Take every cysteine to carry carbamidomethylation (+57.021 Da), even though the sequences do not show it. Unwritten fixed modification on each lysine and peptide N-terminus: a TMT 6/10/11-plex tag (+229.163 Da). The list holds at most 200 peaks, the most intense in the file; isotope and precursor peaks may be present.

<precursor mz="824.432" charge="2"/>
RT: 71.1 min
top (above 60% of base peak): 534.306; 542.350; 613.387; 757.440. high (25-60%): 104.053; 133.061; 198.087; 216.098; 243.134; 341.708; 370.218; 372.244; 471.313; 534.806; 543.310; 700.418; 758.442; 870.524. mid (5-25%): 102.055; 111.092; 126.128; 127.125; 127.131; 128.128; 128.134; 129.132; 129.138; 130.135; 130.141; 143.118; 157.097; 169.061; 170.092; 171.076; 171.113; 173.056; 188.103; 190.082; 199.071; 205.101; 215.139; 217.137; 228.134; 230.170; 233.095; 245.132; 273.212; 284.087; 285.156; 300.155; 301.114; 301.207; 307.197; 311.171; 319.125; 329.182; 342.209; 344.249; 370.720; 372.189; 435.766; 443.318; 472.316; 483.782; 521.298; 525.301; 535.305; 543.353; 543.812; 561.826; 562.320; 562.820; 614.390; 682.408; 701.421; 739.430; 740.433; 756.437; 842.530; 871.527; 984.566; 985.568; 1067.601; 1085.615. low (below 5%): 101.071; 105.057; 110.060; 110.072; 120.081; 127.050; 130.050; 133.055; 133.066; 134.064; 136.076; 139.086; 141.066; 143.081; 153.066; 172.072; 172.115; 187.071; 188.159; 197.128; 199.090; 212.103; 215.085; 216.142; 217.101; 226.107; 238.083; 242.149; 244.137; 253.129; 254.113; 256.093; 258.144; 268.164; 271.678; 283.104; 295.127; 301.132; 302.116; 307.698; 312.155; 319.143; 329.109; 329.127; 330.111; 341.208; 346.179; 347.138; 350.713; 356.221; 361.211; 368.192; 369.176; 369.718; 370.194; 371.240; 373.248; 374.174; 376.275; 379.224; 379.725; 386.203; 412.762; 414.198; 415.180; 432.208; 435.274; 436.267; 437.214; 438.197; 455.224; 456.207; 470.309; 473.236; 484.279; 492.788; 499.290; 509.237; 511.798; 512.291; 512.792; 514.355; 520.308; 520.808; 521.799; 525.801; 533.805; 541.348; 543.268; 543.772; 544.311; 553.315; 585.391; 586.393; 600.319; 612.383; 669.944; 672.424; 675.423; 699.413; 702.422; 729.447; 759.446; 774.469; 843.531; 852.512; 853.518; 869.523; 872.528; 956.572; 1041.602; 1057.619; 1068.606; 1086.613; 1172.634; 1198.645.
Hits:
1) AAVAASGLNTMLEGN 0.99
Elemental formula: C66[13C]4H119N18[15N]O24S
Theoretical neutral mass: 1646.8501 Da
Explained intensity: 70%
Identified fragments: 133.061 y1, 190.082 y2, 319.125 y3, 432.208 y4, 301.207 b1, 372.244 b2, 471.313 b3, 542.350 b4, 613.387 b5, 700.418 b6, 757.440 b7, 870.524 b8, 984.566 b9, 1085.615 b10, 172.072 y2-H2O, 173.056 y2-NH3, 301.114 y3-H2O, 414.198 y4-H2O, 415.180 y4-NH3, 682.408 b6-H2O, 739.430 b7-H2O, 852.512 b8-H2O, 1067.601 b10-H2O, 1198.645 b11-H2O, 273.212 a1, 344.249 a2, 443.318 a3, 514.355 a4, 585.391 a5, 672.424 a6, 729.447 a7, 842.530 a8, 956.572 a9, 1057.619 a10, 143.081 AA internal, 143.118 AV-CO internal, 169.061 EG-H2O internal, 171.113 AV internal, 187.071 EG internal, 188.103 NT-CO internal, 198.087 NT-H2O internal, 205.101 TM-CO internal, 215.085 TM-H2O internal, 215.139 LE-CO internal, 216.098 NT internal, 217.137 ML-CO internal, 228.134 LN internal, 233.095 TM internal, 242.149 AVA internal, 243.134 LE internal, 245.132 ML internal, 258.144 SGL internal, 285.156 GLN internal, 300.155 LEG internal, 311.171 LNT-H2O internal, 329.127 NTM-H2O internal, 329.182 LNT internal, 346.179 TML internal, 347.138 NTM internal, 372.189 SGLN internal, 374.174 MLE internal, 386.203 GLNT internal, 102.055 immonium E, 104.053 immonium M, 230.170 intact tag, 126.128 reporter ion, 127.125 reporter ion, 127.131 reporter ion, 128.128 reporter ion, 128.134 reporter ion, 129.132 reporter ion, 129.138 reporter ion, 130.135 reporter ion, 130.141 reporter ion, 105.057 immonium M iso1, 134.064 y1 iso1, 199.090 NT-H2O internal iso1, 216.142 LE-CO internal iso1, 217.101 NT internal iso1, 244.137 LE internal iso1, 302.116 y3-H2O iso1, 373.248 b2 iso1, 472.316 b3 iso1, 543.353 b4 iso1, 586.393 a5 iso1, 614.390 b5 iso1, 701.421 b6 iso1, 702.422 b6 iso2, 740.433 b7-H2O iso1, 758.442 b7 iso1, 759.446 b7 iso2, 843.531 a8 iso1, 853.518 b8-H2O iso1, 871.527 b8 iso1, 872.528 b8 iso2, 985.568 b9 iso1, 1068.606 b10-H2O iso1, 1086.613 b10 iso1

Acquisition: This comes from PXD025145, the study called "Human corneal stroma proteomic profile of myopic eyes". Organism: Homo sapiens. Conditions of this sample: run type: fraction series; material: corneal stroma tissue (surgical lenticule); clinical group: myopia; tmt channels: low myopia (3 pools) and high myopia (3 pools); fraction: fraction 8. Digest: trypsin. For these measurements the instrument was Q Exactive and fragmentation was done by HCD.